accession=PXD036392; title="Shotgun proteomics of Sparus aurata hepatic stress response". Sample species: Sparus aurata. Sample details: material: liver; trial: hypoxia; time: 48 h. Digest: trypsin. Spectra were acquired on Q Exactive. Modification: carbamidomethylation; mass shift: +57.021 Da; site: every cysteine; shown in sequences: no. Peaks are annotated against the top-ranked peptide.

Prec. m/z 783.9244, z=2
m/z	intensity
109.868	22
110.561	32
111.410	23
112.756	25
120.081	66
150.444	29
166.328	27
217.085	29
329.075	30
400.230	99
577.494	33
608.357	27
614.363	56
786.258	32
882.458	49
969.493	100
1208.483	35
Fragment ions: y_4 (400.230); y_6 (614.363); y_8 (882.458); y_9 (969.493)
Putative peptide: VGLTNISHMLTPAGR (confidence 0.90)
Molecular formula: C67H115N21O20S
Theoretical neutral mass: 1565.8348 Da
Bonds covered: 4 of 14
Organism: Sparus aurata